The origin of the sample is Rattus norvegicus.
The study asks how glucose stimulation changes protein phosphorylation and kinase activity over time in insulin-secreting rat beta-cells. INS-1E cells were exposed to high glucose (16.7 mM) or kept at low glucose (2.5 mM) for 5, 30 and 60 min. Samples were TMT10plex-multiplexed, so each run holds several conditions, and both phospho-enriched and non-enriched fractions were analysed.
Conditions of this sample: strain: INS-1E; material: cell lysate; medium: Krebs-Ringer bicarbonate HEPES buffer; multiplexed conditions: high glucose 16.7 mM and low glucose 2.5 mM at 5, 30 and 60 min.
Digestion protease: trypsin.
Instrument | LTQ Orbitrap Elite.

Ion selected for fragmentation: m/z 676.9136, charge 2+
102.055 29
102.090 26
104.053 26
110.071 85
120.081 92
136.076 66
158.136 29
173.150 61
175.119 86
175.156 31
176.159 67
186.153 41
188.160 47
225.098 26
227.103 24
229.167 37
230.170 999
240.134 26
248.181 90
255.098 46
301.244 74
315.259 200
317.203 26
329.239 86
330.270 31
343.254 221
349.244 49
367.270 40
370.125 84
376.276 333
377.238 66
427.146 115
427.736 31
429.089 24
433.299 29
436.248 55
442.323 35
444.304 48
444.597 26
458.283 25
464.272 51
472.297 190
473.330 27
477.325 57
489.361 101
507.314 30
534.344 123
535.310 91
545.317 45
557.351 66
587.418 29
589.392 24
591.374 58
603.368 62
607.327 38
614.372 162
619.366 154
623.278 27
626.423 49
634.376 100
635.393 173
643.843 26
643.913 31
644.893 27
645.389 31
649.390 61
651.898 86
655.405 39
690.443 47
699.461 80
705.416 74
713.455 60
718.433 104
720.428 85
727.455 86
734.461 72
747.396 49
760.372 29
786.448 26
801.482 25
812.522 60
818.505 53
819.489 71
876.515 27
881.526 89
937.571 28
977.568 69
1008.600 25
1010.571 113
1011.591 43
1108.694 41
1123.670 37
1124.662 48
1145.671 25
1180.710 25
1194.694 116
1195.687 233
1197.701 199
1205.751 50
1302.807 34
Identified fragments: y1 +K[+229.1629] 376.276; y2 +T 477.325; y3 +G 534.344; y4 +T 635.393; y5 +V 734.461; y6 +F 881.526; y7 +E 1010.571; b1 +[+229.1629]-I 343.254; b2 +E 472.297; b3 +F 619.366; b4 +V 718.433; b5 +T 819.489; a1 315.259; a2 444.304; a3 591.374; a4 690.443; immonium E 102.055; immonium F 120.081; whole tag 230.170
Peptide candidates:
  [+229.1629]-IEFVTGTK[+229.1629] (0.99)
Mods: a TMT 6/10/11-plex tag on the N-terminus and a TMT 6/10/11-plex tag on K8
Chemical formula: C57[13C]8H107N11[15N]2O17
Theoretical neutral mass: 1351.8117 Da
Protein: SAP30 binding protein (Sap30bp, F7FPJ9)
Protein positions: 221-228
Species: Rattus norvegicus
Observed mass: 1351.813 Da